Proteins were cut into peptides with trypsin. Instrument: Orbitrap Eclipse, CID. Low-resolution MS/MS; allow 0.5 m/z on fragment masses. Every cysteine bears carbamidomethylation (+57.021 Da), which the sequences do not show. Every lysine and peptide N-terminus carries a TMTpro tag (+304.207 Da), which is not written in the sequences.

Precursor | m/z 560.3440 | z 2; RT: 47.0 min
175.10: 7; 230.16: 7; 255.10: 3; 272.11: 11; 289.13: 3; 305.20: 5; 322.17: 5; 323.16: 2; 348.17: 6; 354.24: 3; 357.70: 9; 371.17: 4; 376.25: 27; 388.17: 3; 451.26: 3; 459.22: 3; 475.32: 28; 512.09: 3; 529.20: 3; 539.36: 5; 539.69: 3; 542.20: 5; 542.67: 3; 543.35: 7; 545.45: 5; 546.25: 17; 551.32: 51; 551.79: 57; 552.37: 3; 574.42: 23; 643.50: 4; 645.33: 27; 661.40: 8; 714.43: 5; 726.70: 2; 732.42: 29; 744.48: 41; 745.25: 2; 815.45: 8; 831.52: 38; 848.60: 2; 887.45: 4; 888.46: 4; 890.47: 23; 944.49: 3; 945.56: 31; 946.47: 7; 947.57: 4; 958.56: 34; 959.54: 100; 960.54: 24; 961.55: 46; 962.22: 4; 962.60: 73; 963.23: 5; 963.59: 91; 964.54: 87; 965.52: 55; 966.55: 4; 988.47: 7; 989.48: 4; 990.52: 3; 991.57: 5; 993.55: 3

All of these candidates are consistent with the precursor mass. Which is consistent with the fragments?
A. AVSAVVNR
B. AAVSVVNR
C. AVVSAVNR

C. Matches (b and y ions) = 11 for A, 10 for B and 16 for C.

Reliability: 99%
Explained peaks:
175.10  y1
289.13  y2
388.17  y3
459.22  y4
230.16  y4++
546.25  y5
645.33  y6
744.48  y7
376.25  b1
475.32  b2
574.42  b3
661.40  b4
732.42  b5
831.52  b6
945.56  b7
272.11  y2-NH3
371.17  y3-NH3
529.20  y5-NH3
643.50  b4-H2O
714.43  b5-H2O
348.17  a1
551.79  p-H2O++
946.47  b7 M+1